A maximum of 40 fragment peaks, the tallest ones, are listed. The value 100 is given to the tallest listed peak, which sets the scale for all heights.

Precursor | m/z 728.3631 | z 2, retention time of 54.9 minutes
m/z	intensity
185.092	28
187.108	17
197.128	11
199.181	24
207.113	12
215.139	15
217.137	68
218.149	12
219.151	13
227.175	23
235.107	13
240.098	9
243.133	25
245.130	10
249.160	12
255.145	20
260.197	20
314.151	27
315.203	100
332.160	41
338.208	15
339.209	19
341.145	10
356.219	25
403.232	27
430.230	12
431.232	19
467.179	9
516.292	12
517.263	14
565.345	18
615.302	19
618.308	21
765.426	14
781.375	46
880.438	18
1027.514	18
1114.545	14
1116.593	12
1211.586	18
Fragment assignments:
y2+ +AK	218.149
y3+ +P	315.203
y4+ +D	430.230
y5+ +S	517.263
y6+ +T	618.308
y7+ +Y	781.375
y8+ +V	880.438
y9+ +F	1027.514
y10+ +S	1114.545
y11+ +P	1211.586
b2+ +ML	245.130
a2+	217.137
internal-PS	185.092
internal-SF-CO	207.113
internal-SF	235.107
internal-PSF-H2O	314.151
internal-PSF	332.160
internal-PSFV	431.232
internal-YTSD	467.179
Sequence: MLPSFVYTSDPAK (confidence 99%)
Modifications: none | Calculated mass: 1454.7116 Da | Mass error: +0.1 ppm | Backbone bonds with an ion: 10 of 12 | Order not fixed by the main ion series: M1-L2, A12-K13

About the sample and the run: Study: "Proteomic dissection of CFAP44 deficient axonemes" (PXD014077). The sample originates from Leishmania mexicana MHOM/GT/2001/U1103. Conditions of this sample: strain: MHOM/GT/2001/U1103 Cas9 T7; material: flagellar skeletons (axonemes) of promastigotes; genotype: parental (Cas9 T7); extract: detergent- and salt-insoluble flagellar skeleton fraction. Protease: trypsin. Measured on Q Exactive (HCD).